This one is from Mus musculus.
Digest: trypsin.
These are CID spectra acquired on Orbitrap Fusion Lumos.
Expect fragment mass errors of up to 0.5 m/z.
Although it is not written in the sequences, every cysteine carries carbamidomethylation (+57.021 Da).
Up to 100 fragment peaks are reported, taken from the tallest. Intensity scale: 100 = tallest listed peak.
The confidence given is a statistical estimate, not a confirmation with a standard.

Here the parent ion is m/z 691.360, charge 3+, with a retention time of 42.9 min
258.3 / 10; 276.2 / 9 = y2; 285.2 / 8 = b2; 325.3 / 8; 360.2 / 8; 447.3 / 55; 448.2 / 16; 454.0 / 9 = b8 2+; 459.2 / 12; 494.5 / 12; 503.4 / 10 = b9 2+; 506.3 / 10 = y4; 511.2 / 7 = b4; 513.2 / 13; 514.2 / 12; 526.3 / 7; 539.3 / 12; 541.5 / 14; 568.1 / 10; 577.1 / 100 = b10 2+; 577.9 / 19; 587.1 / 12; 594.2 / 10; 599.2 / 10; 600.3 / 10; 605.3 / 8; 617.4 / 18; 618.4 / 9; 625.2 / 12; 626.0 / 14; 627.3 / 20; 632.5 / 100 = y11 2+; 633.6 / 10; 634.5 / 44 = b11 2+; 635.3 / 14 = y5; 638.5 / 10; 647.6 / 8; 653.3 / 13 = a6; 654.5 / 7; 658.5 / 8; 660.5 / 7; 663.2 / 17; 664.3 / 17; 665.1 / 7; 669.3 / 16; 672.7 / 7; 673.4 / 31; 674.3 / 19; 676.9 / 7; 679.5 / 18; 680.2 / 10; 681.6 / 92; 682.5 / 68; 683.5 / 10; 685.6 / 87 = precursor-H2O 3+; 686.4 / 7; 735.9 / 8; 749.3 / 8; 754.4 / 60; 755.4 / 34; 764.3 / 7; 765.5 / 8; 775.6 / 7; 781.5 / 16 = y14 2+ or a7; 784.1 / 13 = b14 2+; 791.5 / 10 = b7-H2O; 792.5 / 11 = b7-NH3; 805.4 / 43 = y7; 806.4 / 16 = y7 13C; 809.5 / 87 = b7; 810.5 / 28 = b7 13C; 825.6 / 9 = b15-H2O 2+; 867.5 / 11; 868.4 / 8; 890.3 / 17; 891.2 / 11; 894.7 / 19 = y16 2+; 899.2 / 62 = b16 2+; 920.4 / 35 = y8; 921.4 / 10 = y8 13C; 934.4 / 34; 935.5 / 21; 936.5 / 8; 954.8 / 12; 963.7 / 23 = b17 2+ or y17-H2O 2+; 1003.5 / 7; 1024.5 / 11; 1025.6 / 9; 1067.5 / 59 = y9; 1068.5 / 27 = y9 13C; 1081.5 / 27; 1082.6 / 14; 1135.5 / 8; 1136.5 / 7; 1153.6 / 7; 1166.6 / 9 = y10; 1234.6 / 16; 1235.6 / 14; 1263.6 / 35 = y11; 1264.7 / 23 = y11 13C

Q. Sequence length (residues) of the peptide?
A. 18 residues.

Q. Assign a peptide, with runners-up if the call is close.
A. QRPEGIKPVFDLGETEEK
Confidence: 0.99
Alternatives: nothing close

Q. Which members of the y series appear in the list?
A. y2, y4, y5, y7, y8, y9, y10, y11 and y16.

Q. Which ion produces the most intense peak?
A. Ion b10 2+ is the peak at m/z 577.1: the first 10 residues (QRPEGIKPVF), charge 2+.

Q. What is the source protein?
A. MAP kinase-activating death domain protein (Madd, Q80U28), residues 1137 to 1154.

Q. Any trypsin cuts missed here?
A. None.